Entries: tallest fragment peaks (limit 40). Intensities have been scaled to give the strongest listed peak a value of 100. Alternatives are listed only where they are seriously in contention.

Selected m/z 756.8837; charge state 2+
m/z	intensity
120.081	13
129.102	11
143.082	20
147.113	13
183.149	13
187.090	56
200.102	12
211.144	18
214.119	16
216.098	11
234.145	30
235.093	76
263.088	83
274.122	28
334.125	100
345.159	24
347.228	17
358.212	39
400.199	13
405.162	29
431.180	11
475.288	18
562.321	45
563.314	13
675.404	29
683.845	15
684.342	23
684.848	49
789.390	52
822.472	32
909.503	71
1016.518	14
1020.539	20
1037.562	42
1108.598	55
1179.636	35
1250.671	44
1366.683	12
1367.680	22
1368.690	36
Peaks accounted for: y1 +K 147.113, y2 +S 234.145, y3 +I 347.228, y5 +GA 475.288, y6 +S 562.321, y7 +I 675.404, y8 +F 822.472, y9 +S 909.503, y10 +Q 1037.562, y11 +A 1108.598, y12 +A 1179.636, y13 +A 1250.671, b2 +MM 263.088, b3 +A 334.125, b4 +A 405.162, y1-18 129.102, y10-17 1020.539, a2 235.093, internal AA 143.082, internal AQ 200.102, internal AAA 214.119, internal QS 216.098, internal MAA 274.122, internal MAAA 345.159, imm. F 120.081
Peptide call: MMAAAQSFISGAISK [secure, 99%]
PTMs: none
Chemical formula: C65H109N17O20S2
Calculated monoisotopic mass: 1511.7476 Da
Intensity explained: 69%
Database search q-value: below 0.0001
Protein's organism: Paracoccus denitrificans
Measured neutral mass: 1511.753 Da
Stretches of unproven order: G11-A12

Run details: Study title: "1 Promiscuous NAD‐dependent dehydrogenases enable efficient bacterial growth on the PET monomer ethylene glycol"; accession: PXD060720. organism=Paracoccus denitrificans SD1. Experimental condition: material: cells. Enzyme: trypsin. Spectra were recorded on Orbitrap Exploris 480 using HCD fragmentation.